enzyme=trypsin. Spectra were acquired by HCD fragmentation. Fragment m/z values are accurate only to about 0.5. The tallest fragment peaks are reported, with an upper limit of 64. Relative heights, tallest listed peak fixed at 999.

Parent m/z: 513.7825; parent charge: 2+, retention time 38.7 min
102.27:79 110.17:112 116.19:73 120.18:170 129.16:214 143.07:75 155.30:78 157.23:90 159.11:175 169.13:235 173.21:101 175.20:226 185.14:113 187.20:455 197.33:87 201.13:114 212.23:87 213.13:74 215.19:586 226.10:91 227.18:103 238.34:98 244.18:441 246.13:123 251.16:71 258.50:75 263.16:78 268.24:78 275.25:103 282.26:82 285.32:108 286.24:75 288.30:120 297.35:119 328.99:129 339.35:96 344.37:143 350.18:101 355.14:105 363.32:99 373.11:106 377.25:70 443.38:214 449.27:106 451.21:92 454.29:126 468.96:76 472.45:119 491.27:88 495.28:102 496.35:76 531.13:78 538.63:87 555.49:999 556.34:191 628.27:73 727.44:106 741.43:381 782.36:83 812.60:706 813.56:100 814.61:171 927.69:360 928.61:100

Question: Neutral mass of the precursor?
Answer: Multiplying (m/z − 1.00728) by 2 gives a neutral mass of 1025.550 Da.

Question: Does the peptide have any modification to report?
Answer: No.

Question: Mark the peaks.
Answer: y1 +R (175.20), y2 +I (288.30), y5 +PAV (555.49), y7 +GE (741.43), y8 +A (812.60), y9 +D (927.69), b2 +VD (215.19), b3 +A (286.24), b5 +GE (472.45), y1-H2O (157.23), b3-H2O (268.24), b5-H2O (454.29), a2 (187.20), y5 13C (556.34), y8 13C (813.56), y9 13C (928.61)

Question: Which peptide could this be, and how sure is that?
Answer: VDAGEPAVIR
How sure: 99%
Alternative assignments: -

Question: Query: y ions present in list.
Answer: y1, y2, y5, y7, y8 and y9.

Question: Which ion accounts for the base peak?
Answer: m/z 555.49 = y5; the last 5 residues (PAVIR), charge 1+.

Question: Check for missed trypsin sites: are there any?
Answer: No missed sites.